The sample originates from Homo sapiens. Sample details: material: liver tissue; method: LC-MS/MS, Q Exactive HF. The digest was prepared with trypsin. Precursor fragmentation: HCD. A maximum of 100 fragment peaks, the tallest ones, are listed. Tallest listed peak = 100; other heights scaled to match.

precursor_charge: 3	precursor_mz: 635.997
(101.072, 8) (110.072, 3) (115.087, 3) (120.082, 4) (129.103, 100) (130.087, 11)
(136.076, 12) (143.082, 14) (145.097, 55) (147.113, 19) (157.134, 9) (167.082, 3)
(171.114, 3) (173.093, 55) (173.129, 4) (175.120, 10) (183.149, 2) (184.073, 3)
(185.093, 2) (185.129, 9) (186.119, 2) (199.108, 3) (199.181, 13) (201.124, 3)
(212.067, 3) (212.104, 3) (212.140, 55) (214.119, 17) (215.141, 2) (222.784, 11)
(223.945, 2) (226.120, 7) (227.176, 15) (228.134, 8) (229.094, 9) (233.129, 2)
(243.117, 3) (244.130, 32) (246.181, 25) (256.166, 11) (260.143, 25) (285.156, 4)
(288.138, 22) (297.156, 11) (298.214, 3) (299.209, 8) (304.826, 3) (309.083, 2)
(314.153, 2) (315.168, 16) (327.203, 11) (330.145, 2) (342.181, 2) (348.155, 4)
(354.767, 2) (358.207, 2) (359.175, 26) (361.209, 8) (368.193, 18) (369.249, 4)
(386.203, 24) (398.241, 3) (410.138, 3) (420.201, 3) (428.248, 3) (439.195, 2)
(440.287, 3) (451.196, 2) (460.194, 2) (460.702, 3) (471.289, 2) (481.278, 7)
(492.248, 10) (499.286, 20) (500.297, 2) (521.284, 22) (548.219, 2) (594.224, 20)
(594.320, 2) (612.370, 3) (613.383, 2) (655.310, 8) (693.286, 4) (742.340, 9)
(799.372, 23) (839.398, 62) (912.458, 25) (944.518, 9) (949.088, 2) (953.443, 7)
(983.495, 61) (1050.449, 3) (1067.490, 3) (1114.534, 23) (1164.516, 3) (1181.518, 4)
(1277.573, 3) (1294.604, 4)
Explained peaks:
147.113: y1 +K
246.181: y2 +V
361.209: y3 +D
492.248: y4 +M
655.310: y5 +Y
742.340: y6 +S
839.398: y7 +P
420.201: y7²⁺
953.443: y8 +N
1067.490: y9 +N
1181.518: y10 +N
1294.604: y11 +L
173.093: b2 +TA
244.130: b3 +A
315.168: b4 +A
386.203: b5 +A
499.286: b6 +I
612.370: b7 +I
129.103: y1-H2O
130.087: y1-NH3
1050.449: y9-NH3
1164.516: y10-NH3
1277.573: y11-NH3
226.120: b3-H2O
297.156: b4-H2O
368.193: b5-H2O
481.278: b6-H2O
145.097: a2
358.207: a5
471.289: a6
214.119: internal AAA
256.166: internal AAI
285.156: internal AAAA
298.214: internal AII
327.203: internal AAAI
330.145: internal PSY-H2O
348.155: internal PSY
369.249: internal AAII
410.138: internal YMD
594.224: internal PSYMD
693.286: internal PSYMDV
136.076: imm. Y
Plausible peptides: {"TAAAAIILNNNPSYMDVK": "firm, 99%"}
Mods: none
Molecular formula: C83H136N22O27S
Order not fixed by the main ion series: T1-A2